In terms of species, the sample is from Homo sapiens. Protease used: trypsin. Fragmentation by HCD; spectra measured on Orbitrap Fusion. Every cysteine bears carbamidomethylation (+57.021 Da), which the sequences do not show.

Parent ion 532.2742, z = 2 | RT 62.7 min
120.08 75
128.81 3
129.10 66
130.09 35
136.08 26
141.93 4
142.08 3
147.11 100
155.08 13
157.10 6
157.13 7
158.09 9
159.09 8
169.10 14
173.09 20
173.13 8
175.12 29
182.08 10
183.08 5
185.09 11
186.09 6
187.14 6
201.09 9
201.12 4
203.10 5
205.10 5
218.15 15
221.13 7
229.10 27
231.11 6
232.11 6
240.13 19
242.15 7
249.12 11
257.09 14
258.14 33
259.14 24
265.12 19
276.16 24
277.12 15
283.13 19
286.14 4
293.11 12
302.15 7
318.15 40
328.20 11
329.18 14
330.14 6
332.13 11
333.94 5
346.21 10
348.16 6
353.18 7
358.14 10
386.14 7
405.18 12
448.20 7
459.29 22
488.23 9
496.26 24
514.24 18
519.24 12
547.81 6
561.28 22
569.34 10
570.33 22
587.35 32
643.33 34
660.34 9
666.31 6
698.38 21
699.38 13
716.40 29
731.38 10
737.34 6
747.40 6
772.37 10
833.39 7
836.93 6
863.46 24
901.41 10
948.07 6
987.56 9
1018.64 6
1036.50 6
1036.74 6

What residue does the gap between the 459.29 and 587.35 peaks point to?
Taking the difference yields 128.06, in agreement with glutamine (Q), residue mass 128.06.

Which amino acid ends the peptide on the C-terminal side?
K, that is, lysine.

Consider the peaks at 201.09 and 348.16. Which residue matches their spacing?
The gap comes to 147.07. The residue that fits is phenylalanine (F), residue mass 147.07.

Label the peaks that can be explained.
147.11 [y1 +K], 218.15 [y2 +A], 346.21 [y3 +Q], 459.29 [y4 +L], 587.35 [y5 +Q], 716.40 [y6 +E], 863.46 [y7 +F], 201.09 [b2 +EA], 348.16 [b3 +F], 129.10 [y1-H2O], 130.09 [y1-NH3], 201.12 [y2-NH3], 328.20 [y3-H2O], 329.18 [y3-NH3], 570.33 [y5-NH3], 698.38 [y6-H2O], 699.38 [y6-NH3], 183.08 [b2-H2O], 330.14 [b3-H2O], 173.09 [a2], 405.18 [FEQ internal], 120.08 [immonium F]

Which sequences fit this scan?
- EAFEQLQAK (almost certain)

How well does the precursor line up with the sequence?
The calculated m/z equals 532.2746; accordingly, the error equals -0.7 ppm.

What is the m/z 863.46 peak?
The peak at m/z 863.46 is the ion y7, which here means the last 7 residues (FEQLQAK), charge 1+.